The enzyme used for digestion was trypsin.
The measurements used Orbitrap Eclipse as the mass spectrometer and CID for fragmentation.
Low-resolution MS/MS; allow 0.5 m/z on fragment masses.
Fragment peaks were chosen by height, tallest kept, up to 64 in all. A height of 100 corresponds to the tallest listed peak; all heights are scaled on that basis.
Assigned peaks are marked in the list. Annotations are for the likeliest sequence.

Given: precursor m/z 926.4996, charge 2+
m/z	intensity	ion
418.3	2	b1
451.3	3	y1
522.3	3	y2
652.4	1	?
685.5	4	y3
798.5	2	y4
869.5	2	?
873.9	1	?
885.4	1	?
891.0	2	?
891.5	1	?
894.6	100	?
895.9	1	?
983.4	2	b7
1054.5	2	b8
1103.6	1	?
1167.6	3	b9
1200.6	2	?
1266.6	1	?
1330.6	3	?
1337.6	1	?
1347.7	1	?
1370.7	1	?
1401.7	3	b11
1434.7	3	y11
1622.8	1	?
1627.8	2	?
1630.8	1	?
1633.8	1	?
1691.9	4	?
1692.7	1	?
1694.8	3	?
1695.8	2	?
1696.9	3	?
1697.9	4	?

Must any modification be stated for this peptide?
Yes, the peptide bears a TMTpro tag on the N-terminus, oxidation on M3, carbamidomethylation on C5 and a TMTpro tag on K12.

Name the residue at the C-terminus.
It is lysine (K).

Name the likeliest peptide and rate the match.
#1 (tmtpro)-LSM(ox)GC(cam)GGALYAK(tmtpro), 99%

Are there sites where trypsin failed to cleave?
The peptide contains none.

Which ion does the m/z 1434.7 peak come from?
m/z 1434.7: y11, the last 11 residues (SMGCGGALYAK), charge 1+.